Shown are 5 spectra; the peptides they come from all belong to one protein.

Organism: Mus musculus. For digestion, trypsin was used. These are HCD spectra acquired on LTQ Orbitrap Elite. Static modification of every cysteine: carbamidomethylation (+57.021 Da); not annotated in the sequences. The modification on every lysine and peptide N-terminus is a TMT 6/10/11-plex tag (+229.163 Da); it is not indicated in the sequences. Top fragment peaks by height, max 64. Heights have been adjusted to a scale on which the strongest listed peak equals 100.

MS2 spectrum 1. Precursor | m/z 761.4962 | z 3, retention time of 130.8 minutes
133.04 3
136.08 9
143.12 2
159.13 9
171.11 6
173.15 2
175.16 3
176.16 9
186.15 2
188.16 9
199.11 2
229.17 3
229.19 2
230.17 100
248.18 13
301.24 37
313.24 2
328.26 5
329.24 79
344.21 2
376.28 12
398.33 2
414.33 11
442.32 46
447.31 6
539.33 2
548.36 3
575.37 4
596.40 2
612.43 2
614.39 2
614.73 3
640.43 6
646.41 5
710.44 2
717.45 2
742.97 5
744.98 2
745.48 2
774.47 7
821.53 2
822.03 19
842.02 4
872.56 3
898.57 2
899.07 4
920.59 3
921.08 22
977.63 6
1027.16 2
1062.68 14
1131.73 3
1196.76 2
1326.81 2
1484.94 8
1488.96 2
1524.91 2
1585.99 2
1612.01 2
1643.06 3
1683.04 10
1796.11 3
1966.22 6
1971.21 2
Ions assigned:
y1 376.28
y2 447.31
y3 575.37
y4 646.41
y5 717.45
y6 774.47
y7 1131.73
y10 1643.06
y10^2 822.03
y11^2 872.56
y12^2 921.08
y12^3 614.39
y13^2 977.63
b1 329.24
b2 442.32
b4 640.43
a1 301.24
a2 414.33
a4 612.43
internal-PT-28 171.11
internal-PT 199.11
internal-PTPGK 710.44
intact tag 230.17
y12^3 M+1 614.73
Potential peptides:
* VIPTPGKKGAAQAK, 0.99

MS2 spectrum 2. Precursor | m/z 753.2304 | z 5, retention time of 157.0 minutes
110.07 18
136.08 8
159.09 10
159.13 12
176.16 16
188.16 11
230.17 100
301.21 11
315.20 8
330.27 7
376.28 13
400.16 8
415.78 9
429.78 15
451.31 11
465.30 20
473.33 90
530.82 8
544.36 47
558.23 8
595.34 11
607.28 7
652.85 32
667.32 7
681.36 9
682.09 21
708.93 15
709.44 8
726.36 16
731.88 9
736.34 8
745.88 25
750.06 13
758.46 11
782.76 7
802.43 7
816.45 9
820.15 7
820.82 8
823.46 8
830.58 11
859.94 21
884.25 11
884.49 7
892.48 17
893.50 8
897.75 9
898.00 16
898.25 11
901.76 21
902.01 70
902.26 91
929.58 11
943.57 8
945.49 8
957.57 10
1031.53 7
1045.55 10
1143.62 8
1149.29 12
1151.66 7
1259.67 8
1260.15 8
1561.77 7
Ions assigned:
y1 376.28
y2 473.33
y3 830.58
y4^2 451.31
y5^2 544.36
y8^2 708.93
y9^2 758.46
y12^3 682.09
y16^3 820.15
b1 301.21
b4^2 429.78
b5 929.58
b5^2 465.30
b6^2 530.82
b7^2 595.34
b8^2 652.85
b9^2 681.36
b10^2 745.88
b11^2 802.43
b12^2 859.94
b16^3 782.76
b17^3 816.45
b19^3 892.48
Imm-W 159.09
intact tag 230.17
Potential peptides:
* AAKEAMEDGEIDGNKVTLDWAKPK, 0.99

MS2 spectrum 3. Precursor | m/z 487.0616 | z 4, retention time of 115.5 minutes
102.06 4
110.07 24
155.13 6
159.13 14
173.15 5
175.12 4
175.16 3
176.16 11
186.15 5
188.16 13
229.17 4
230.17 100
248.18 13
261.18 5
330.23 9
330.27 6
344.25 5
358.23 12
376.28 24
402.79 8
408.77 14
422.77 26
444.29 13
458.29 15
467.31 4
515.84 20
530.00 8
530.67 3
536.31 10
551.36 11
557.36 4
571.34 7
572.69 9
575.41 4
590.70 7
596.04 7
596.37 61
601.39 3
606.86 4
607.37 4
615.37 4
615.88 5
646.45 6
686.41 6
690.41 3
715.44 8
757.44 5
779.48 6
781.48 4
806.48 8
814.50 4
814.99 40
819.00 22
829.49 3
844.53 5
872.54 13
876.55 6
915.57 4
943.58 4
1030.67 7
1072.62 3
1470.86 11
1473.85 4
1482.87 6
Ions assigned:
y1 376.28
y3^2 402.79
y4^2 467.31
y5 1030.67
y5^2 515.84
y6^2 551.36
y7^2 615.88
b1 358.23
b3 844.53
b3^2 422.77
b4 915.57
b4^2 458.29
b6^2 571.34
b7^2 606.86
y7-17^2 607.37
a1 330.23
Imm-E 102.06
intact tag 230.17
Potential peptides:
* QKEAPEAKK, 0.99

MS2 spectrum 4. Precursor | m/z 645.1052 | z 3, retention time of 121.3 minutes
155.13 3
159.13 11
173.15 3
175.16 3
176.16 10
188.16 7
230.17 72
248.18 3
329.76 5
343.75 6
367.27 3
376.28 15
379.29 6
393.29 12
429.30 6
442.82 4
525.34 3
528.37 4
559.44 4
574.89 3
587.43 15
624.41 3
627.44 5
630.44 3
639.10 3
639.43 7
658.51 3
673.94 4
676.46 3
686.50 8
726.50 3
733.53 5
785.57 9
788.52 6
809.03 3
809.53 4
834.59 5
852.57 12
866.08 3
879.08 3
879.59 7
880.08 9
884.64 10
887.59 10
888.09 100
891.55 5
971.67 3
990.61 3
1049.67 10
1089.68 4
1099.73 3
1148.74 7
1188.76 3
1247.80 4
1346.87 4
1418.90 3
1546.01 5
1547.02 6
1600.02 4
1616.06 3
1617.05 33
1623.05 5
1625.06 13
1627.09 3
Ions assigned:
y1 376.28
y2 733.53
y2^2 367.27
y3 834.59
y5 1049.67
y5^2 525.34
y6 1148.74
y7 1247.80
y7^2 624.41
y8 1346.87
y8^2 673.94
b1 587.43
b2 686.50
b2^2 343.75
b3 785.57
b3^2 393.29
b4 884.64
b4^2 442.82
b5 971.67
b6 1099.73
a1 559.44
a2 658.51
precursor-18^3 639.10
precursor-17^3 639.43
intact tag 230.17
Potential peptides:
* KVVVSQTKK, 0.99

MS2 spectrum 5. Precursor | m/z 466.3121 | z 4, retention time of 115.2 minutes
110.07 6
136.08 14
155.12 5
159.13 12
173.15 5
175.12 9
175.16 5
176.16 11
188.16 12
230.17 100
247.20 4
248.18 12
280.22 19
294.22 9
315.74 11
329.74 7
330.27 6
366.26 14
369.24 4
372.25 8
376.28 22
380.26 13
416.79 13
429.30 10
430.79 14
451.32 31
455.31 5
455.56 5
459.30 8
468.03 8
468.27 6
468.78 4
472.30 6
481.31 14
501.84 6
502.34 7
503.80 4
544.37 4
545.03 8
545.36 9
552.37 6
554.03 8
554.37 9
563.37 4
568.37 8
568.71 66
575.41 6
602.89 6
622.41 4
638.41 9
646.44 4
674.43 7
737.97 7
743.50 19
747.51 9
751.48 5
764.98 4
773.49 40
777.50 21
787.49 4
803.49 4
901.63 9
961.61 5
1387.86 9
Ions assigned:
y1 376.28
y4 901.63
y4^2 451.32
y5^2 501.84
y6^2 552.37
y7^2 602.89
y8^2 638.41
b1^2 294.22
b2^2 329.74
b3^2 380.26
b4^2 430.79
b5 961.61
b5^2 481.31
b5-18^2 472.30
intact tag 230.17
Potential peptides:
* KATTTPAKK, 0.99

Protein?
Nucleolin (Ncl, P09405).

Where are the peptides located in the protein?
KATTTPAKK (55-63), KVVVSQTKK (63-71), VIPTPGKKGAAQAK (103-116), QKEAPEAKK (289-297), AAKEAMEDGEIDGNKVTLDWAKPK (622-645).

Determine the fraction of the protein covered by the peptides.
The protein has 707 residues and they cover 64 of them (9%).